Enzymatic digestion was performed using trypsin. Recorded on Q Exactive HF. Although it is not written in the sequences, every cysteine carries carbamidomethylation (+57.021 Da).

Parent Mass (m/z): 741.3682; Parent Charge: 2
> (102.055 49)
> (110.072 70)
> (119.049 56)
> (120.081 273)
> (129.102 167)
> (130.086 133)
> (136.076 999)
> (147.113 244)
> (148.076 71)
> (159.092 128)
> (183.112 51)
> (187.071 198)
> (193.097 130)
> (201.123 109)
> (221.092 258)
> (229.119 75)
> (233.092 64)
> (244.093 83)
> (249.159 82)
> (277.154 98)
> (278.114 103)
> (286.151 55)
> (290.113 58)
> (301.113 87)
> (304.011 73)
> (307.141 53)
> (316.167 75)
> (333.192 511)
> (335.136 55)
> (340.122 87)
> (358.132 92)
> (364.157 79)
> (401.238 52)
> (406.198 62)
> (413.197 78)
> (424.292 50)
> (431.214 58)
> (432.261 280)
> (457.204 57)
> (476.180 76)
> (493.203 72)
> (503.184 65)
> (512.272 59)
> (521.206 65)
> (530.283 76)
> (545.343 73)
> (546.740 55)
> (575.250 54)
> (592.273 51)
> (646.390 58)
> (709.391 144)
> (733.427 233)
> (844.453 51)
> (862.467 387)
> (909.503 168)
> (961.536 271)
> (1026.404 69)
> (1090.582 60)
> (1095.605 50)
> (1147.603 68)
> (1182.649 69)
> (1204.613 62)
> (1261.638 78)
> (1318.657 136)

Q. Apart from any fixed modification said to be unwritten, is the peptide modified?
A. No, there is none to report.

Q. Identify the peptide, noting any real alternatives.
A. YGGGGEVESTIVWK
Est. probability: 0.99

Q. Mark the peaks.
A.
m/z 147.113: y1
m/z 333.192: y2
m/z 432.261: y3
m/z 545.343: y4
m/z 646.390: y5
m/z 733.427: y6
m/z 862.467: y7
m/z 961.536: y8
m/z 1090.582: y9
m/z 1147.603: y10
m/z 1204.613: y11
m/z 1261.638: y12
m/z 1318.657: y13
m/z 221.092: b2
m/z 278.114: b3
m/z 335.136: b4
m/z 521.206: b6
m/z 129.102: y1-H2O
m/z 130.086: y1-NH3
m/z 316.167: y2-NH3
m/z 844.453: y7-H2O
m/z 503.184: b6-H2O
m/z 193.097: a2
m/z 307.141: a4
m/z 493.203: a6
m/z 187.071: internal-GE
m/z 201.123: internal-EV-CO
m/z 229.119: internal-EV
m/z 244.093: internal-GGE
m/z 301.113: internal-GGGE
m/z 401.238: internal-STIV
m/z 431.214: internal-ESTI
m/z 102.055: E immonium
m/z 136.076: Y immonium
m/z 159.092: W immonium

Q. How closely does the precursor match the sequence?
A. Theoretical m/z 741.3672; mass error +1.4 ppm.